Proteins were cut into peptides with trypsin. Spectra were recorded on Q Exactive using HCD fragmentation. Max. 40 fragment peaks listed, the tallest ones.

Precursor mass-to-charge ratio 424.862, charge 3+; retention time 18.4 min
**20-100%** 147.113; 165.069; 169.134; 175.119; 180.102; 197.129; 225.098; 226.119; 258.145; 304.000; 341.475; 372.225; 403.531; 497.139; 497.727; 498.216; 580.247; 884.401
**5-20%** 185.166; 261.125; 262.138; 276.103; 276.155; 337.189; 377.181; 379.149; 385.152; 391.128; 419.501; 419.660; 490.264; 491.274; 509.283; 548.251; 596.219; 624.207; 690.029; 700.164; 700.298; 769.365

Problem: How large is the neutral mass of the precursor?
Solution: Result 1271.564 Da; calc: (m/z − 1.00728) × 3.

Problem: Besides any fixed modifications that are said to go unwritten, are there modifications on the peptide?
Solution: The answer is yes: oxidation on M2.

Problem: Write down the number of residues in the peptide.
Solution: Residue count: 10.

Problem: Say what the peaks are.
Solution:
y1+ +K 147.113
y3+ +PQ 372.225
y4+ +H 509.283
y6+ +ME 769.365
y7+ +D 884.401
y9++ +M[Oxidation]Q 580.247
b2+ +LM[Oxidation] 261.125
y2-NH3+ 258.145
y4-H2O+ 491.274
y8-H2O++ 497.727
y8-NH3++ 498.216
y9-CH4SO++ 548.251
b2-CH4SO+ 197.129
b6-CH4SO+ 700.298
p-CH4SO+++ 403.531
internal M[Oxidation]QD 391.128

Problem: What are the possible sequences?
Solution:
1. LM[Oxidation]QDMEHPQK (confidence 0.99)

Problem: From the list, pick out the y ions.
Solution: y1, y3, y4, y6, y7 and y9.